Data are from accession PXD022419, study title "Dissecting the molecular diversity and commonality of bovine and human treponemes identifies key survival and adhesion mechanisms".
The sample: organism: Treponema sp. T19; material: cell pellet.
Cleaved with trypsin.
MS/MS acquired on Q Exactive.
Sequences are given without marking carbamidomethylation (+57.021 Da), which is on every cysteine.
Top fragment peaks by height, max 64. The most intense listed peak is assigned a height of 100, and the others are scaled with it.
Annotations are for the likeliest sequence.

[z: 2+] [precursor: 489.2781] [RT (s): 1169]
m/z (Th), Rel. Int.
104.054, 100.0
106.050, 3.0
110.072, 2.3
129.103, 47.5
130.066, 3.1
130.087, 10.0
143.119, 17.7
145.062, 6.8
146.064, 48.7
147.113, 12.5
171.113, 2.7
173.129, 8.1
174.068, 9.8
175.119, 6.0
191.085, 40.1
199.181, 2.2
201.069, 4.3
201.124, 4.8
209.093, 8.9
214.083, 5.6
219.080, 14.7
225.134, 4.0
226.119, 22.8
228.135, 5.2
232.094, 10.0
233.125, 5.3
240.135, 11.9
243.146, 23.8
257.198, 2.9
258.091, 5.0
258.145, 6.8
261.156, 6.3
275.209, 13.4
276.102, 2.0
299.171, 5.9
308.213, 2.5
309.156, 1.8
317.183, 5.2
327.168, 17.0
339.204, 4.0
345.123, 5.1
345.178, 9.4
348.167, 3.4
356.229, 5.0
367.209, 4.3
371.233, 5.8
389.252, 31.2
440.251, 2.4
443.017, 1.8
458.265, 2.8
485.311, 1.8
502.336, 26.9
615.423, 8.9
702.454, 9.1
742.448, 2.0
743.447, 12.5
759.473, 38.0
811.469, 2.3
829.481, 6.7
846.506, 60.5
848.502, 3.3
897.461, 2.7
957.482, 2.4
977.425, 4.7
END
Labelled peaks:
imm(M)	104.054
y1-H2O	129.103
y1-NH3	130.087
internal SG	145.062
y1	147.113
internal SI-CO	173.129
a2	191.085
b2-H2O	201.069
internal SI	201.124
internal SGS-H2O	214.083
b2	219.080
internal IN	228.135
internal SGS	232.094
internal GSI-H2O	240.135
internal NK	243.146
y2-H2O	257.198
b3-H2O	258.091
internal GSI	258.145
y2	275.209
b3	276.102
y5^2	308.213
b4-H2O	345.123
internal SGSI	345.178
internal INK	356.229
y7-H2O^2	371.233
y3	389.252
y4-NH3	485.311
y4	502.336
y5	615.423
y6	702.454
y7-NH3	742.448
y7	759.473
y8-NH3	829.481
y8	846.506
Putative peptide: MSGSIINKK [0.99]
Modified residues: none; Formula: C41H76N12O13S; Error: +4.2 ppm; Explained intensity: 71%; Bonds covered: 8 of 8; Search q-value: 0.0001; Neutral mass: 976.542 Da; Residues the ladder does not order: none